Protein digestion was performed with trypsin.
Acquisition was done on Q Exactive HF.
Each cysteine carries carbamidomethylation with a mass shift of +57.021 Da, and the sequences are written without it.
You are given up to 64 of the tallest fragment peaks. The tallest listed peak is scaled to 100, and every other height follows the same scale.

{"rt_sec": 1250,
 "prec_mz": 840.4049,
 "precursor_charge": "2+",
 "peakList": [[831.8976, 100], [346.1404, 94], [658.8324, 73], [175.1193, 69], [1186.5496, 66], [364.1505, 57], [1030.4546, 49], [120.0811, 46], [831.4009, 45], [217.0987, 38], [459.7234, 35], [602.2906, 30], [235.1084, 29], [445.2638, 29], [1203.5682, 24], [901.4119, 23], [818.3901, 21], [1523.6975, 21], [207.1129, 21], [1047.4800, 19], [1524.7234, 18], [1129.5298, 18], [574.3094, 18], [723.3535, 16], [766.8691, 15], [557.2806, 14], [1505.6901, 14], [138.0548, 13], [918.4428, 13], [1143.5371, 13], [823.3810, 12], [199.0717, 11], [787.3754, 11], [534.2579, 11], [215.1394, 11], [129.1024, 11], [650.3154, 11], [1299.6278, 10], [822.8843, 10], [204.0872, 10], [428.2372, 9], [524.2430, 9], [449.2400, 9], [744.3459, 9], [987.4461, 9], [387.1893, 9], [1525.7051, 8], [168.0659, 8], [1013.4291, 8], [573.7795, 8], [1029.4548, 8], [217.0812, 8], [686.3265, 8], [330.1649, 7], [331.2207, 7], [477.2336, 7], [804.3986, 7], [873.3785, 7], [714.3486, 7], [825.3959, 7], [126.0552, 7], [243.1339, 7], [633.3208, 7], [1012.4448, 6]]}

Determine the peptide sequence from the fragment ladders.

With a charge of 2+, the precursor at m/z 840.4049 amounts to 1678.795 Da as a neutral molecule.

y-ion ladder, read starting at the C-terminus, from H2O plus a proton (19.018):
y1 175.1193: +156.1015 = R
y2 331.2207: +156.1014 = R
y3 445.2638: +114.0431 = N
y4 574.3094: +129.0456 = E
y6 804.3986: +230.0892 = tentatively E + T, or M + V, order unknown
y7 918.4428: +114.0442 = N
y8 1047.4800: +129.0372 = E
y(n) 1203.5682: +156.0882 = tentatively R, or G + V, order unknown
What is left from the last y ion to MH+: 476.23 = a stretch of undetermined residues

Reading from the N-terminal end, the b series starts at a proton (1.007):
b2 235.1084: +234.1011 = tentatively A + Y, or F + S, or H + P, order unknown
b3 364.1505: +129.0421 = E
b4 477.2336: +113.0831 = L/I
b5 534.2579: +57.0243 = G
b6 633.3208: +99.0629 = V
b(n) 1505.6901: +872.3693 = a stretch of undetermined residues
Beyond the last b ion, up to the whole peptide (MH+, less water): 156.10 = R

These singly charged ions give only part of the sequence: (234.1011 Da)ELGVEN(230.0892 Da)ENRR. Mass does not tell L from I, so L stands for either.

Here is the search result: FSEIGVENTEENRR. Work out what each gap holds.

234.1011 = FS (calculated 234.100)
230.0892 = TE (calculated 230.090)
The peptide's calculated mass is 1678.791 Da.

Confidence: 99%
Peak annotations: 120.0811 -> Imm-F; 175.1193 -> y1; 199.0717 -> internal-SE-18; 207.1129 -> a2; 215.1394 -> internal-EI-28; 217.0812 -> internal-SE; 217.0987 -> b2-18; 235.1084 -> b2; 243.1339 -> internal-EI; 330.1649 -> internal-SEI; 331.2207 -> y2; 346.1404 -> b3-18; 364.1505 -> b3; 387.1893 -> internal-SEIG; 428.2372 -> y3-17; 445.2638 -> y3; 449.2400 -> a4; 459.7234 -> y7(2+); 477.2336 -> b4; 524.2430 -> y8(2+); 534.2579 -> b5; 557.2806 -> y4-17; 573.7795 -> y9(2+); 574.3094 -> y4; 602.2906 -> y10(2+); 633.3208 -> b6; 650.3154 -> y11-17(2+); 658.8324 -> y11(2+); 686.3265 -> y5-17; 714.3486 -> y12-18(2+); 723.3535 -> y12(2+); 766.8691 -> y13(2+); 787.3754 -> y6-17; 804.3986 -> y6; 831.4009 -> precursor-18(2+); 831.8976 -> precursor-17(2+); 901.4119 -> y7-17; 918.4428 -> y7; 1030.4546 -> y8-17; 1047.4800 -> y8; 1129.5298 -> y9-17; 1186.5496 -> y10-17; 1203.5682 -> y10; 1299.6278 -> y11-17; 1505.6901 -> b13